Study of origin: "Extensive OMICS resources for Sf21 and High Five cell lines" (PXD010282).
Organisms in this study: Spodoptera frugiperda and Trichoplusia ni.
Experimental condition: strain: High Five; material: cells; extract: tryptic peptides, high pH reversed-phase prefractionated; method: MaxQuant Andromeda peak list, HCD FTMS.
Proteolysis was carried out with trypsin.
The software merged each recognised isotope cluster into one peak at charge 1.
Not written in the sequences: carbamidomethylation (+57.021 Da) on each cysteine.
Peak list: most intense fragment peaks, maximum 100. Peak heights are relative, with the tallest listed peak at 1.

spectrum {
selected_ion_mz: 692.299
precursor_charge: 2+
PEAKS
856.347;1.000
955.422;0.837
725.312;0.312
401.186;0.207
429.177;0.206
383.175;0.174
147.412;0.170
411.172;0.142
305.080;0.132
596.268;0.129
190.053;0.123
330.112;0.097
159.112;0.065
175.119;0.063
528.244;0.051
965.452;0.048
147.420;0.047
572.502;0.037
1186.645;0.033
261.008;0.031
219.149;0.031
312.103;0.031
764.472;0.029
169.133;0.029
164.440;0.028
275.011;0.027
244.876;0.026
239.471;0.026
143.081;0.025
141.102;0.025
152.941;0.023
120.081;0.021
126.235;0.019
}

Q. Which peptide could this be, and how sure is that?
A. (-17.03)-QMSVVMEEYER
Reliability: 99%
Other contenders: none

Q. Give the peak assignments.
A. 175.119: y1; 312.103: b3-H2O; 330.112: b3; 401.186: a4; 411.172: b4-H2O; 429.177: b4; 528.244: b5; 596.268: y4; 725.312: y5; 856.347: y6; 955.422: y7

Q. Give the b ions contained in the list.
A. b3, b4 and b5.

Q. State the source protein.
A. SFRICE_004523 (LOC118275834, A0A2H1W7H1, Spodoptera frugiperda), residues 158 to 168; the same sequence is also encoded elsewhere (other genes: 1).

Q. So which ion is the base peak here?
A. The identity of the m/z 856.347 peak is y6: the last 6 residues (MEEYER), charge 1+.